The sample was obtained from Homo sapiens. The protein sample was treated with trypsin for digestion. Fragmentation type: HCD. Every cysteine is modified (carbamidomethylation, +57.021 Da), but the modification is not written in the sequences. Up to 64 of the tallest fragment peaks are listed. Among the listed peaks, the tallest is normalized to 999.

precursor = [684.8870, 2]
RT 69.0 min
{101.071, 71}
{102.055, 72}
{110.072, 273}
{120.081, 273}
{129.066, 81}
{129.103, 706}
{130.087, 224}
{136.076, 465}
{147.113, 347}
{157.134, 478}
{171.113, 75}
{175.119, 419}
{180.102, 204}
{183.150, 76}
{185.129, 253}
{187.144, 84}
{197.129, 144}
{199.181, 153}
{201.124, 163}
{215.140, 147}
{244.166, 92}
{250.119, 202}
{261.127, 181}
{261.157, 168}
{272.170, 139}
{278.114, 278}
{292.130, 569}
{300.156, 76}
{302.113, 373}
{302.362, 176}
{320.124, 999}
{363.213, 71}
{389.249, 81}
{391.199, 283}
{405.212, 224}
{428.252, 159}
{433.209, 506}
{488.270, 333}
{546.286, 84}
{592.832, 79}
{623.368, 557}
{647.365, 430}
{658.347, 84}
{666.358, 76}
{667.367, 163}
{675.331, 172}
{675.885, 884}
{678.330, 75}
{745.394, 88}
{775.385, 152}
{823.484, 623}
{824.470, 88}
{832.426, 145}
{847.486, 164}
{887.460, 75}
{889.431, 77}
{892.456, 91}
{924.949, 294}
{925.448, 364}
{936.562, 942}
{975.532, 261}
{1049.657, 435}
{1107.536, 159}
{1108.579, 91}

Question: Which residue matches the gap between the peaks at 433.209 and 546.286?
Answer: gap=113.077; residue=leucine or isoleucine (L/I); residue mass=113.084

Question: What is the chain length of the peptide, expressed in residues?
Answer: Peptide length = 11 residues.

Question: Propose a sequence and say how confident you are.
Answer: (ac)-NYLLSLPHKNK (99%)

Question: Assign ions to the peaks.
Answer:
110.07,H immonium
129.07,a1
129.10,y1-H2O
130.09,y1-NH3
136.08,Y immonium
147.11,y1
201.12,LS internal
261.16,y2
292.13,a2
302.11,b2-H2O
320.12,b2
363.21,PHK internal
389.25,y3
405.21,a3
433.21,b3
546.29,b4
623.37,y5
675.89,precursor-H2O^2
823.48,y7
936.56,y8
1049.66,y9

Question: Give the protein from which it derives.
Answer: Mitogen-activated protein kinase 1 (MAPK1, P28482), residues 262 to 272.

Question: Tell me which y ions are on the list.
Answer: y1, y2, y3, y5, y7, y8 and y9.